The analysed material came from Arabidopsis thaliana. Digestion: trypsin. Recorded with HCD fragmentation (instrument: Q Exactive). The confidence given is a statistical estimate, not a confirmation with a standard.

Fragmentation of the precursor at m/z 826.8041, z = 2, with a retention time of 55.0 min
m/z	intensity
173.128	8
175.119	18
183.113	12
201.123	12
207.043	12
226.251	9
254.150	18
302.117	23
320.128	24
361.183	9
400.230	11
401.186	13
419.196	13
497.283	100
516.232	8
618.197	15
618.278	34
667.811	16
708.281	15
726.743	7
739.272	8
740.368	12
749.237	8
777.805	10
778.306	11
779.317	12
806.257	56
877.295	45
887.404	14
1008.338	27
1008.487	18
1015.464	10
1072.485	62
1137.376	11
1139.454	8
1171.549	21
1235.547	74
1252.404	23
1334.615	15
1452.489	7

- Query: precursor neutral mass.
  1651.594 Da, found by subtracting 1.00728 from the m/z and multiplying the difference by 2.

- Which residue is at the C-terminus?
  Arginine [R].

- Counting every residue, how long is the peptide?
  The peptide has 14 residues.

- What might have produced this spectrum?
  ISAEDEMAGMDM[Oxidation]T[Phospho]R
Estimated confidence: 90%
Also possible: ISAEDEMAGM[Oxidation]DMT[Phospho]R [10%]

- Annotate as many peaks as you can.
  175.119: y1, 618.197: y4, 749.237: y5, 806.257: y6, 877.295: y7, 1008.338: y8, 1137.376: y9, 1252.404: y10, 1452.489: y12, 726.743: y12++, 201.123: b2, 516.232: b5, 708.281: y6-H3PO4, 779.317: y7-H3PO4, 183.113: b2-H2O, 254.150: b3-H2O, 173.128: a2

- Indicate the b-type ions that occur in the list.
  b2 and b5.

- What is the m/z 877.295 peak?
  m/z: 877.295 | Ion: y7 | Description: the last 7 residues (AGMDMTR), charge 1+